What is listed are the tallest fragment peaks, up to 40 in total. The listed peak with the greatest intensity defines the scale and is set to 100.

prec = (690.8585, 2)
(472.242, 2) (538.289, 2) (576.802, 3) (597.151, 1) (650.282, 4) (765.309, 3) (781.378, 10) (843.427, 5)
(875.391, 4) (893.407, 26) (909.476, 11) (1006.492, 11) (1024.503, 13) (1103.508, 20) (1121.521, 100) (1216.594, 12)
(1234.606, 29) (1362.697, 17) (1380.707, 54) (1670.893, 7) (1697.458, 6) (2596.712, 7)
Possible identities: {"IDKDKNEYDIK": "very high, 99%"}
Molecular formula: C60H97N15O22
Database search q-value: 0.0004
Taxon: Clostridioides difficile
Measured neutral mass: 1379.702 Da
Order not fixed by the main ion series: I1-D2, N6-E7
Fragment matches:
472.242: b4
538.289: y4
576.802: y9 2+
781.378: y6
843.427: b7
909.476: y7
1006.492: b8
1024.503: y8
1103.508: b9-H2O
1121.521: b9
1216.594: b10-H2O
1234.606: b10
1380.707: prec

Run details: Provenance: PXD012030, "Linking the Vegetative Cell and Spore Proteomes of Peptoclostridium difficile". The sample under study is from Clostridioides difficile 630. The sample: strain: 630; method: 15N metabolic labelling; ZIC-HILIC fractionation; nanoLC FT-ICR MS/MS. Protease: trypsin.